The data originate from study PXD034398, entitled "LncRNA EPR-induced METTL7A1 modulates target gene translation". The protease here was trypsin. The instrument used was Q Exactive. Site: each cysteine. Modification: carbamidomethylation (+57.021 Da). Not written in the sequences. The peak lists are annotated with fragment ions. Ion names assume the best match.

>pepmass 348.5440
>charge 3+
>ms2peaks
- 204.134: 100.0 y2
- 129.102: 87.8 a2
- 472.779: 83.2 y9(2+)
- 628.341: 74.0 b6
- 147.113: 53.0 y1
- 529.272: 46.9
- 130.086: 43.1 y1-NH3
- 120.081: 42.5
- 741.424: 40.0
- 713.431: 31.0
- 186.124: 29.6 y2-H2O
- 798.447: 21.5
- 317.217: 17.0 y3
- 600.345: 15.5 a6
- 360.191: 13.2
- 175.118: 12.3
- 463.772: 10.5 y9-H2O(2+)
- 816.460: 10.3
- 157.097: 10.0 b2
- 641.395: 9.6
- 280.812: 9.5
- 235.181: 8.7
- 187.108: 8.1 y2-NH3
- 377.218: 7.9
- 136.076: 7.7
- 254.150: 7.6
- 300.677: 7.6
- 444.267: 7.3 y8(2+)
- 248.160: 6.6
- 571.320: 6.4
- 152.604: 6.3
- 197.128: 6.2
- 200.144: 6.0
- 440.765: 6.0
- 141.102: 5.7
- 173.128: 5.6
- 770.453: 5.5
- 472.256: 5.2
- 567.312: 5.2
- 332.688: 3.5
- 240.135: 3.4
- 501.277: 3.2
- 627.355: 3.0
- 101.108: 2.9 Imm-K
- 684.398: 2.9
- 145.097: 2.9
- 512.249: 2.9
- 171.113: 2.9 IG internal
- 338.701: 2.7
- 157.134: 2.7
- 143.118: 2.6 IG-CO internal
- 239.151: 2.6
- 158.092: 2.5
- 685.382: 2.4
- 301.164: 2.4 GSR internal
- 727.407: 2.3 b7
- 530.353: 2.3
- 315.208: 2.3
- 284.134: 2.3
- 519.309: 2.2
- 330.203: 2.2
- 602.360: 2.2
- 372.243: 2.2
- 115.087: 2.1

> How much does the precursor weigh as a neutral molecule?
Neutral mass: 1042.610 Da; formula: (m/z − 1.00728) × 3.

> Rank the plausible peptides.
VGSRVEVIGK (prob. 98%)

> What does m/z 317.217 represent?
The peak at m/z 317.217 is assigned to y3, which represents the last 3 residues (IGK), charge 1+.

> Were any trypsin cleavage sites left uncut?
missed=1; after R4.

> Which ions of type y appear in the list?
y1, y2, y3, y8 and y9.

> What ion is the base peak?
Assignment for m/z 204.134: y2, i.e. the last 2 residues (GK), charge 1+.